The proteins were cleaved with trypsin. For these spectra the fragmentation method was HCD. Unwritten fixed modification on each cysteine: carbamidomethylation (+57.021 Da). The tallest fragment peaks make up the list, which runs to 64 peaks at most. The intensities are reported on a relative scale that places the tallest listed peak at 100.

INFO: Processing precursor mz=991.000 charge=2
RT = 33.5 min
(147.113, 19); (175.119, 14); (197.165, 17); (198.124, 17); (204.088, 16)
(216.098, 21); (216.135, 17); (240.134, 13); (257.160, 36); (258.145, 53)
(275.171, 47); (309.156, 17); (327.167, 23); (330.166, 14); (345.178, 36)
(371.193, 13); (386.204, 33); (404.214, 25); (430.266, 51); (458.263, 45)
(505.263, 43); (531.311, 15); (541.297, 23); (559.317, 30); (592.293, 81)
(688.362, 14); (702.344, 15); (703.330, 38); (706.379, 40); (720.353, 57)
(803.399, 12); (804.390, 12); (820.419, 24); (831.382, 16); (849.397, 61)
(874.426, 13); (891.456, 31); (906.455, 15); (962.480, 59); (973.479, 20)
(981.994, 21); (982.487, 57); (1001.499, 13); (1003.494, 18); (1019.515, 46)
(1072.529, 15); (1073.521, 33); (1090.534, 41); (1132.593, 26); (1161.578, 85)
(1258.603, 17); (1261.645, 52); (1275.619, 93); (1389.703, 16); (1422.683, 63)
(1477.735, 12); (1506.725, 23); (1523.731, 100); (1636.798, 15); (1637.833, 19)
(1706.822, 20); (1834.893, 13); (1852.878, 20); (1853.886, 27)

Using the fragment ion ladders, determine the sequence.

The 2+ precursor at m/z 991.000 corresponds to a neutral mass of 1979.985 Da.

y series read C-terminus first; origin at water plus a proton (19.018):
y1 147.113: +128.095 = K
y2 275.171: +128.058 = Q
y3 404.214: +129.043 = E
y4 505.263: +101.049 = T
y5 592.293: +87.030 = S
y6 720.353: +128.060 = Q
y7 849.397: +129.044 = E
y8 962.480: +113.083 = L/I
y9 1090.534: +128.054 = Q
y10 1161.578: +71.044 = A
y11 1275.619: +114.041 = N
y12 1422.683: +147.064 = F
y13 1523.731: +101.048 = T
y14 1636.798: +113.067 = L/I
y16 1852.878: +216.080 = possibly D + T, or E + S
Final y -> MH+: 128.11 = K

b ions read from the N-terminal end; the starting point is a proton (1.007):
b2 216.135: +215.128 = possibly K + S
b3 345.178: +129.043 = E
b4 458.263: +113.085 = L/I
b5 559.317: +101.054 = T
b6 706.379: +147.062 = F
b7 820.419: +114.040 = N
b8 891.456: +71.037 = A
b9 1019.515: +128.059 = Q
b10 1132.593: +113.078 = L/I
b11 1261.645: +129.052 = E
b12 1389.703: +128.058 = Q
b? 1706.822: +317.119 = possibly M + W
b? 1834.893: +128.071 = Q
Between the last b ion and the whole peptide (MH+ - H2O): 128.09 = K

Given the precursor mass, the b ion at 216.135 and the y ion at 1852.878 break bonds that are 87.01 apart: S

The peptide matched here is KSEITFNAQLEQSTEQK; its mass is calculated as 1979.980 Da. Note that the steps do not separate L from I.

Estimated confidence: 99%
Peaks accounted for:
147.113	y1
198.124	b2-H2O
216.098	int. QS
216.135	b2
257.160	y2-H2O
258.145	y2-NH3
275.171	y2
327.167	b3-H2O
330.166	int. SEI
345.178	b3
371.193	int. QLE
386.204	y3-H2O
404.214	y3
430.266	a4
458.263	b4
505.263	y4
531.311	a5
541.297	b5-H2O
559.317	b5
592.293	y5
688.362	b6-H2O
702.344	y6-H2O
703.330	y6-NH3
706.379	b6
720.353	y6
803.399	b7-NH3
820.419	b7
831.382	y7-H2O
849.397	y7
874.426	b8-NH3
891.456	b8
962.480	y8
981.994	parent-H2O++
982.487	parent-NH3++
1001.499	b9-H2O
1019.515	b9
1072.529	y9-H2O
1073.521	y9-NH3
1090.534	y9
1132.593	b10
1161.578	y10
1258.603	y11-NH3
1261.645	b11
1275.619	y11
1389.703	b12
1422.683	y12
1506.725	y13-NH3
1523.731	y13
1636.798	y14
1706.822	b15
1834.893	b16
1852.878	y16
1853.886	y16 isotope